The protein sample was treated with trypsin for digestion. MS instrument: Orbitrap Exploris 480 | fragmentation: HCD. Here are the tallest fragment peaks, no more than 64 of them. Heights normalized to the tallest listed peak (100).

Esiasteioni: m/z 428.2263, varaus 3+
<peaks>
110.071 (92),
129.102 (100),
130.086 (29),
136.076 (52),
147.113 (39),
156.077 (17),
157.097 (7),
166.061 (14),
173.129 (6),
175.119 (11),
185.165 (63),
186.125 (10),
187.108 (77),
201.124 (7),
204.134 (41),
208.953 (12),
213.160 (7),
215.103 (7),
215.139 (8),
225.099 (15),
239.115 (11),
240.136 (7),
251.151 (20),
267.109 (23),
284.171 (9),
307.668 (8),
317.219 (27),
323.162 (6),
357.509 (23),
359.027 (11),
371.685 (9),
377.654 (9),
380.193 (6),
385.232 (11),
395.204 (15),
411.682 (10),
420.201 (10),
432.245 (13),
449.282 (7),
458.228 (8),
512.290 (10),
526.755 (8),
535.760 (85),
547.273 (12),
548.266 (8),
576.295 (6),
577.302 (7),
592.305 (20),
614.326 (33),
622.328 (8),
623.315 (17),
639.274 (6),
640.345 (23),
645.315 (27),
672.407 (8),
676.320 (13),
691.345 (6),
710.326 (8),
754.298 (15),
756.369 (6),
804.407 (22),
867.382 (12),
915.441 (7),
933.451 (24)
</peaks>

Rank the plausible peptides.
VIHEKEDDLGK
Assignment confidence: almost certain, 99%

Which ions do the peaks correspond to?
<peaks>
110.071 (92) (imm. H),
129.102 (100) (y1-H2O),
130.086 (29) (y1-NH3),
136.076 (52) (unassigned),
147.113 (39) (y1),
156.077 (17) (unassigned),
157.097 (7) (unassigned),
166.061 (14) (unassigned),
173.129 (6) (unassigned),
175.119 (11) (unassigned),
185.165 (63) (a2),
186.125 (10) (y2-H2O),
187.108 (77) (y2-NH3),
201.124 (7) (unassigned),
204.134 (41) (y2),
208.953 (12) (unassigned),
213.160 (7) (b2),
215.103 (7) (unassigned),
215.139 (8) (unassigned),
225.099 (15) (unassigned),
239.115 (11) (int HE-CO),
240.136 (7) (b4++),
251.151 (20) (int IH),
267.109 (23) (int HE),
284.171 (9) (unassigned),
307.668 (8) (unassigned),
317.219 (27) (y3),
323.162 (6) (unassigned),
357.509 (23) (y9+++),
359.027 (11) (unassigned),
371.685 (9) (unassigned),
377.654 (9) (unassigned),
380.193 (6) (int IHE),
385.232 (11) (unassigned),
395.204 (15) (y10+++),
411.682 (10) (unassigned),
420.201 (10) (unassigned),
432.245 (13) (y4),
449.282 (7) (unassigned),
458.228 (8) (y8-H2O++),
512.290 (10) (unassigned),
526.755 (8) (y9-H2O++),
535.760 (85) (y9++),
547.273 (12) (y5),
548.266 (8) (unassigned),
576.295 (6) (unassigned),
577.302 (7) (unassigned),
592.305 (20) (y10++),
614.326 (33) (unassigned),
622.328 (8) (unassigned),
623.315 (17) (unassigned),
639.274 (6) (unassigned),
640.345 (23) (unassigned),
645.315 (27) (unassigned),
672.407 (8) (unassigned),
676.320 (13) (y6),
691.345 (6) (unassigned),
710.326 (8) (unassigned),
754.298 (15) (unassigned),
756.369 (6) (unassigned),
804.407 (22) (y7),
867.382 (12) (unassigned),
915.441 (7) (y8-H2O),
933.451 (24) (y8)
</peaks>